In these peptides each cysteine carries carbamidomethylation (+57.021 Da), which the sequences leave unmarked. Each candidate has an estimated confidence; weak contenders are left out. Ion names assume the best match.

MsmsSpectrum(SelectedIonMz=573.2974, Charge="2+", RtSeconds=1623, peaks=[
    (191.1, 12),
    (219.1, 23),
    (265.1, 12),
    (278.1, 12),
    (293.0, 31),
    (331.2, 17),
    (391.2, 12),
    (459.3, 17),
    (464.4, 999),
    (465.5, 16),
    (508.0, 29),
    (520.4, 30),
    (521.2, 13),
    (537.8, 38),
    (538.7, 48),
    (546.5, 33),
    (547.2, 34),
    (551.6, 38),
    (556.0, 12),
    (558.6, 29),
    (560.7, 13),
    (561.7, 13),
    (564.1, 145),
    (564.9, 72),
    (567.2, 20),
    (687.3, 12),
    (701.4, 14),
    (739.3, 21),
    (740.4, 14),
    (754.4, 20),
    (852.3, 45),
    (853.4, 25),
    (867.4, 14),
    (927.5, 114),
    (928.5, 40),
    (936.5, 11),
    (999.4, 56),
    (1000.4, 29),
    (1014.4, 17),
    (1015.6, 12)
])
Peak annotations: 219.1 b2; 331.2 y3; 464.4 y8^2; 508.0 y9^2; 564.1 precursor-H2O^2; 687.3 b6; 927.5 y8; 928.5 y8 M+1; 999.4 b9; 1000.4 b9 M+1
Potential peptides:
1. MSPEELQAIK, 0.99
Modifications: none
Formula: C49H84N12O17S
Theoretical neutral mass: 1144.5798 Da
Mass error: +0.4 ppm
Share of listed intensity explained: 68%
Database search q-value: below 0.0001
Protein match: Phasin family protein (B2M23_01605, A0AAC9QRB7)
Protein positions: 86-95
Protein's organism: Eubacterium limosum
Order not shown by the fragments: P3-L6, A8-I9

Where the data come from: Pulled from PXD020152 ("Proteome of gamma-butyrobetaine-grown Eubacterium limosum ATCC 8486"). Species of origin: Eubacterium limosum. The sample: strain: ATCC 8486; genome: CP019962.1; material: cells; treatment: gamma-butyrobetaine as growth substrate; dose: 50 mM; medium: defined anaerobic low salt medium. The sample was digested using trypsin. For these measurements the instrument was Orbitrap Fusion. Fragment m/z values are accurate only to about 0.5.